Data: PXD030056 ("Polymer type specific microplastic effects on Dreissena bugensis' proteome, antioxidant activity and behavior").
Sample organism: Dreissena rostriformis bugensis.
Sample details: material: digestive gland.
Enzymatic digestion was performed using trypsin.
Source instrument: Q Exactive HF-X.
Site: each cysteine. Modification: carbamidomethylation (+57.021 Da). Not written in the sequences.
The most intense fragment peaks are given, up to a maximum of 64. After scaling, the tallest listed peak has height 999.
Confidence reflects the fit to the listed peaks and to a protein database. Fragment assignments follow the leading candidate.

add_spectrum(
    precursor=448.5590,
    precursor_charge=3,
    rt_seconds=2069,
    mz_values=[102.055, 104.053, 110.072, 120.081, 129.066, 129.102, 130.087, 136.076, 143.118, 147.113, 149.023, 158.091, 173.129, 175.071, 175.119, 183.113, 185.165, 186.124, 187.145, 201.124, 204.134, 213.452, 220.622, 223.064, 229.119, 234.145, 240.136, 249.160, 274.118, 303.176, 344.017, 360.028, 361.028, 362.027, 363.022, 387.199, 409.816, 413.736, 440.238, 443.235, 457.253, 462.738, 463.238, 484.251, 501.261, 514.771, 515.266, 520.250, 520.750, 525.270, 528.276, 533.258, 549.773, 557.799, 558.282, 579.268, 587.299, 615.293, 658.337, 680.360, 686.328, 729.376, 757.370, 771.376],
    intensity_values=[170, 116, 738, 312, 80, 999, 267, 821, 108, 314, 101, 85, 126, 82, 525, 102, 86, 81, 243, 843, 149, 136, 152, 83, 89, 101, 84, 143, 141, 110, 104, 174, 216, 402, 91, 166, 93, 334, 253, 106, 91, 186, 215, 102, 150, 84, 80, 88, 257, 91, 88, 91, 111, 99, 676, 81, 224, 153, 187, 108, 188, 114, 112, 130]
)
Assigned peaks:
- y1 +R, 175.12
- y2 +Q, 303.18
- y3 +H, 440.24
- y3^2+, 220.62
- y4 +F, 587.30
- y5 +A, 658.34
- y6 +A, 729.38
- b3 +TRE, 387.20
- b4 +P, 484.25
- b5 +M, 615.29
- b6 +A, 686.33
- b7 +A, 757.37
- y1-17, 158.09
- immonium E, 102.06
- immonium M, 104.05
- immonium H, 110.07
- immonium F, 120.08
Rank 1: TREPMAAFHQR - confident
PTMs: none | Molecular formula: C57H90N20O16S | Calculated mass: 1342.6564 Da | Mass error: -0.9 ppm | Share of listed intensity explained: 28% | Backbone bonds with an ion: 8 of 10 | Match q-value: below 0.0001 | Source protein: 26S proteasome regulatory subunit RPN3 (DPMN_078434, A0A9D4BQ80) | Location: 462-472 | Order not shown by the fragments: T1-E3